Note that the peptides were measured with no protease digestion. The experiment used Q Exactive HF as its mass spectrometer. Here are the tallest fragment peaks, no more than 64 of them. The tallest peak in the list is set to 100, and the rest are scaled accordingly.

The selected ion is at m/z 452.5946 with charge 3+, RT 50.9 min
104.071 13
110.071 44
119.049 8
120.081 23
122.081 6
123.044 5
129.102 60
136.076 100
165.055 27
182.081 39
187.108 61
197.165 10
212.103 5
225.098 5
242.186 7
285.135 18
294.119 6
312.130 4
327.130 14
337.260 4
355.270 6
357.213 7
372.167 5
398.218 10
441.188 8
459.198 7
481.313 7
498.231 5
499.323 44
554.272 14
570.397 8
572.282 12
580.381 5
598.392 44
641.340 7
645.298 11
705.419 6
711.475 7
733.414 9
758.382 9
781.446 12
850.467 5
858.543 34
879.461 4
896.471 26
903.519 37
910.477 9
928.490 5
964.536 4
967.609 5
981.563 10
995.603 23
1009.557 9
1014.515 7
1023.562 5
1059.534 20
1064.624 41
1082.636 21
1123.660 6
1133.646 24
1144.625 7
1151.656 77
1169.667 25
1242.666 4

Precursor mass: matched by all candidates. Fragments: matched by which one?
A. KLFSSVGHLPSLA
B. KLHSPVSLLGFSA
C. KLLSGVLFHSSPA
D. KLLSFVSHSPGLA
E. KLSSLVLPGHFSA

Selected: C, KLLSGVLFHSSPA.

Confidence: near certain
Labelled peaks: H immonium (110.071), F immonium (120.081), y2 (187.108), int. HS (225.098), b2 (242.186), int. FH (285.135), int. HSS-H2O (294.119), int. HSS (312.130), b3-H2O (337.260), b3 (355.270), int. LSGV (357.213), int. FHS (372.167), int. LFH (398.218), int. FHSS (459.198), b5-H2O (481.313), y5 (498.231), b5 (499.323), a6 (570.397), b6-H2O (580.381), b6 (598.392), y6 (645.298), b7 (711.475), y7 (758.382), b8 (858.543), a9 (967.609), b9 (995.603), b10-H2O (1064.624), b10 (1082.636), b11-H2O (1151.656), b11 (1169.667)